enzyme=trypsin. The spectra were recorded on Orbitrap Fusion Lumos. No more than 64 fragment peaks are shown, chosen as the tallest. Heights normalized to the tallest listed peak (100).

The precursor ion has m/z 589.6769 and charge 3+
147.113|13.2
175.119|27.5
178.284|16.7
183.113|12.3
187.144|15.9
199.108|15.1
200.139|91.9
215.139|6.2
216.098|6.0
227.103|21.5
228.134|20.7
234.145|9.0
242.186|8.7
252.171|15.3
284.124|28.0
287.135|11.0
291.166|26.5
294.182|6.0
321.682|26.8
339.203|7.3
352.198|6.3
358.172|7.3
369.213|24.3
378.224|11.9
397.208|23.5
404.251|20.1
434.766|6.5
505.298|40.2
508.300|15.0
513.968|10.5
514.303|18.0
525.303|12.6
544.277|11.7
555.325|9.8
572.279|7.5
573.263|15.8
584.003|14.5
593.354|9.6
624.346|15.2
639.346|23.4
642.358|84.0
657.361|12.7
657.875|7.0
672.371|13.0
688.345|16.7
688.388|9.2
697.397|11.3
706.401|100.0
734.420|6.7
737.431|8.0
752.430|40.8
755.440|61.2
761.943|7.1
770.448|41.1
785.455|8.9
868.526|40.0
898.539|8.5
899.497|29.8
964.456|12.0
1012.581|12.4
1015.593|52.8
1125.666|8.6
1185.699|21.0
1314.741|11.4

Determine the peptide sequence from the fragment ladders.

The precursor is at m/z 589.6769, its charge is 3+, and its neutral mass is 1766.009 Da.

y series, read from the C-terminus, starting from water plus a proton (19.018):
y1 147.113: +128.095 = K
y2 234.145: +87.032 = S
y3 291.166: +57.021 = G
y4 404.251: +113.085 = L/I
y5 505.298: +101.047 = T
y6 642.358: +137.060 = H
y7 755.440: +113.082 = L/I
y8 868.526: +113.086 = L/I
y9 1015.593: +147.067 = F
y11 1185.699: +170.106 = maybe A + V, or G + L/I; order not shown
y12 1314.741: +129.042 = E
Final y -> MH+: 452.28 = residues not identified by this step

b ladder as read from the N-terminus, with a proton (1.007) as the base:
b2 228.134: +227.127 = maybe A + R, or L/I + N, or Q + V; order not shown
b 639.346: +411.212 = residues not identified by this step
b 752.430: +113.084 = L/I
b 899.497: +147.067 = F
b 1012.581: +113.084 = L/I
b 1125.666: +113.085 = L/I

Joining the ladders at b 228.134 and y 1314.741: 225.15 = maybe K + P; order not shown
Joining the ladders at b 639.346 and y 1185.699: 57.02 = G

That gives {227.127}{225.15}EGLFLLHTLGSK; these steps do not settle the rest. L stands for leucine or isoleucine, which have the same mass.

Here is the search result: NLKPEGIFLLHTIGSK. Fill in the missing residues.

227.127 Da is NL, whose residues add up to 227.127.
225.15 Da is KP, whose residues add up to 225.148.
The whole peptide comes to 1766.009 Da, against 1766.009 measured.

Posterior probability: 99%
What each peak is:
- y1, 147.113
- internal TI-CO, 187.144
- internal PE-CO, 199.108
- a2, 200.139
- internal TI, 215.139
- internal PE, 227.103
- b2, 228.134
- y2, 234.145
- internal LK, 242.186
- internal PEG, 284.124
- y3, 291.166
- y6++, 321.682
- b3-NH3, 339.203
- internal LHT, 352.198
- y7++, 378.224
- internal PEGI, 397.208
- y4, 404.251
- y8++, 434.766
- y5, 505.298
- y9++, 508.300
- y14+++, 513.968
- y14+++ isotope, 514.303
- internal PEGIF, 544.277
- precursor-NH3+++, 584.003
- y11++, 593.354
- y6-H2O, 624.346
- b6, 639.346
- y6, 642.358
- internal PEGIFL, 657.361
- y12++, 657.875
- y13-H2O++, 697.397
- y13++, 706.401
- b7-H2O, 734.420
- y7-H2O, 737.431
- b7, 752.430
- y7, 755.440
- y14++, 770.448
- y8, 868.526
- b8, 899.497
- b9, 1012.581
- y9, 1015.593
- b10, 1125.666
- y11, 1185.699
- y12, 1314.741